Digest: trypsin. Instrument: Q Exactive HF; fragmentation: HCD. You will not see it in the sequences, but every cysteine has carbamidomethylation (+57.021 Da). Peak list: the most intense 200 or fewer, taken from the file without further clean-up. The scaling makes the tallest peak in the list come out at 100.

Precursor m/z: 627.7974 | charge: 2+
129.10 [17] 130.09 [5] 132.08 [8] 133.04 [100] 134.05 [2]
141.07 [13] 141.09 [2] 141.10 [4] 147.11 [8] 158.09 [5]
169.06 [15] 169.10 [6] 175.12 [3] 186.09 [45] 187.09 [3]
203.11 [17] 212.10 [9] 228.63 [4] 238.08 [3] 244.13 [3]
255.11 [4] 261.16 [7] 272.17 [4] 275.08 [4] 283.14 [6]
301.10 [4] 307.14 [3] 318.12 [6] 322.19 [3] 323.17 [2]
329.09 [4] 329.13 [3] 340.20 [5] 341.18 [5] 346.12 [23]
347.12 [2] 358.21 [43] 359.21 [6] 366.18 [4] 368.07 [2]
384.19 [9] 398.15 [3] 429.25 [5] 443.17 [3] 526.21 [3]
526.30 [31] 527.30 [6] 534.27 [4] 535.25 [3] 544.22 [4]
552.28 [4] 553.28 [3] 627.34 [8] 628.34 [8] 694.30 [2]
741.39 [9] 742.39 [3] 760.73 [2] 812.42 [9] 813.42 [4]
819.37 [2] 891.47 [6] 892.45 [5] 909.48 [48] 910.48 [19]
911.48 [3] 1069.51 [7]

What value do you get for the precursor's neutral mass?
Computed: 1253.580 Da. Method: (m/z − 1.00728) × 2.

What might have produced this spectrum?
ANCPANTPAPNK
Conf.: 0.99

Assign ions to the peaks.
129.10 (y1-H2O); 130.09 (y1-NH3); 133.04 (immonium C(cam)); 134.05 (immonium C(cam) 13C); 141.10 (internal PA-CO); 147.11 (y1); 158.09 (a2); 169.06 (b2-NH3); 169.10 (internal PA); 186.09 (b2); 187.09 (b2 13C); 212.10 (internal PN); 244.13 (y2-NH3); 261.16 (y2); 275.08 (internal NC); 283.14 (internal PAN); 318.12 (a3); 329.09 (b3-NH3); 340.20 (y3-H2O); 341.18 (y3-NH3); 346.12 (b3); 347.12 (b3 13C); 358.21 (y3); 359.21 (y3 13C); 384.19 (internal PANT); 429.25 (y4); 443.17 (b4); 526.30 (y5); 527.30 (y5 13C); 552.28 (internal PANTPA); 553.28 (internal PANTPA 13C); 741.39 (y7); 742.39 (y7 13C); 812.42 (y8); 813.42 (y8 13C); 891.47 (y9-H2O); 892.45 (y9-NH3); 909.48 (y9); 910.48 (y9 13C); 911.48 (y9 13C2); 1069.51 (y10)